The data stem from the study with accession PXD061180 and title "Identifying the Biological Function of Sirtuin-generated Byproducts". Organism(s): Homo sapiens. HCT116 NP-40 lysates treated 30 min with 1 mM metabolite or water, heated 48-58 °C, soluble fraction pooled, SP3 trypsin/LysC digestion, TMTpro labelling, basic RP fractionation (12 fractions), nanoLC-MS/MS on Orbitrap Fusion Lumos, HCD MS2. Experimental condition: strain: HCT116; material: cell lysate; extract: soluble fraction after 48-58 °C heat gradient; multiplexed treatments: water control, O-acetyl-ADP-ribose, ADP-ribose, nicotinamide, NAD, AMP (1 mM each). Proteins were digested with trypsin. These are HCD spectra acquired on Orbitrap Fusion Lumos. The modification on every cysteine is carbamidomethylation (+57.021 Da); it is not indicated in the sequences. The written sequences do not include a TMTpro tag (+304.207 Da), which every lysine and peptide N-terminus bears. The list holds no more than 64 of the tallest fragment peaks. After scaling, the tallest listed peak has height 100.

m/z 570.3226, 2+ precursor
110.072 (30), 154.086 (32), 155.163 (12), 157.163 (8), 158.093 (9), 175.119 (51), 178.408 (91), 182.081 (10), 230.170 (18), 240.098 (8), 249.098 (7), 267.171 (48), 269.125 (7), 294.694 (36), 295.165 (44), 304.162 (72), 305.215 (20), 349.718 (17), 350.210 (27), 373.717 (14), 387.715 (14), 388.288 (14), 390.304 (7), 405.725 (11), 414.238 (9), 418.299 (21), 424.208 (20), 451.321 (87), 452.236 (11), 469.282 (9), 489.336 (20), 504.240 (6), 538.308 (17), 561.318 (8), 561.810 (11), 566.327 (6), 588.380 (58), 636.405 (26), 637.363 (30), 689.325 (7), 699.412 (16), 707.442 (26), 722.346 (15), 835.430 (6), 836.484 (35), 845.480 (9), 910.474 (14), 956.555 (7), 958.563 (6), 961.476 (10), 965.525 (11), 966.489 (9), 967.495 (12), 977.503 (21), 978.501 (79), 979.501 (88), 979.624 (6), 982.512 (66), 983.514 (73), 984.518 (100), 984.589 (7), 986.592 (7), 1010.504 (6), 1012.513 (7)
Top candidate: LAFAEER [firm]
Mods: only the fixed ones | Monoisotopic mass: 1138.6307 Da | Precursor mass error: -0.1 ppm | Matched intensity: 21% | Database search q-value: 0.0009 | Species: Homo sapiens | Precursor neutral mass: 1138.631 Da | Order taken from the database: none
Identified fragments: y1-NH3 at 158.09; y1 at 175.12; y2 at 304.16; cleaved tag at 305.22; a1 at 390.30; b1 at 418.30; b2 at 489.34; y4 at 504.24; precursor-H2O++ at 561.32; precursor-NH3++ at 561.81; b3 at 636.41; b4 at 707.44; y6 at 722.35; b5 at 836.48; b6 at 965.53